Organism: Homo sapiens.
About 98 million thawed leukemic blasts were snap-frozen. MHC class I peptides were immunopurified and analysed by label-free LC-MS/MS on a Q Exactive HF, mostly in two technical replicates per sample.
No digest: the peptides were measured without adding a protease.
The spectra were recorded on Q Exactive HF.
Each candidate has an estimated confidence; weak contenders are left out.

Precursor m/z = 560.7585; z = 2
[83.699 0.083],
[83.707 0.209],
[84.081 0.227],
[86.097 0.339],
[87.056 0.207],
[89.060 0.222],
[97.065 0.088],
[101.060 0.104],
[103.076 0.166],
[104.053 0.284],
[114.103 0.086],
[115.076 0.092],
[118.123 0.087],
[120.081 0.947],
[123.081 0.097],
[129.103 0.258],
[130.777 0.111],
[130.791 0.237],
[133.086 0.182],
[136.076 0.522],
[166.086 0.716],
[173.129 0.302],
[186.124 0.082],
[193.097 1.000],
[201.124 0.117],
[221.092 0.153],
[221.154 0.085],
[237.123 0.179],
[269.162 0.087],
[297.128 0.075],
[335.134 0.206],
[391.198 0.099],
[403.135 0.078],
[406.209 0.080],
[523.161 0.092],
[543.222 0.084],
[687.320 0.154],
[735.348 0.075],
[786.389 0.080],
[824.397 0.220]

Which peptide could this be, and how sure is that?
GYNVKFDMF
Estimated confidence: 0.99

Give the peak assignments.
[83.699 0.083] [unknown],
[83.707 0.209] [unknown],
[84.081 0.227] [imm. K-NH3],
[86.097 0.339] [unknown],
[87.056 0.207] [imm. N],
[89.060 0.222] [unknown],
[97.065 0.088] [unknown],
[101.060 0.104] [unknown],
[103.076 0.166] [unknown],
[104.053 0.284] [imm. M],
[114.103 0.086] [unknown],
[115.076 0.092] [unknown],
[118.123 0.087] [unknown],
[120.081 0.947] [imm. F],
[123.081 0.097] [unknown],
[129.103 0.258] [unknown],
[130.777 0.111] [unknown],
[130.791 0.237] [unknown],
[133.086 0.182] [unknown],
[136.076 0.522] [imm. Y],
[166.086 0.716] [y1],
[173.129 0.302] [unknown],
[186.124 0.082] [unknown],
[193.097 1.000] [a2],
[201.124 0.117] [unknown],
[221.092 0.153] [b2],
[221.154 0.085] [unknown],
[237.123 0.179] [unknown],
[269.162 0.087] [unknown],
[297.128 0.075] [y2],
[335.134 0.206] [b3],
[391.198 0.099] [internal-KFD],
[403.135 0.078] [unknown],
[406.209 0.080] [unknown],
[523.161 0.092] [unknown],
[543.222 0.084] [unknown],
[687.320 0.154] [y5],
[735.348 0.075] [unknown],
[786.389 0.080] [y6],
[824.397 0.220] [b7]

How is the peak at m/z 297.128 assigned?
The peak at m/z 297.128 is y2: the last 2 residues (MF), charge 1+.

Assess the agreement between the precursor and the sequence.
The theoretical m/z is 560.7602, which gives an error of -3.1 ppm.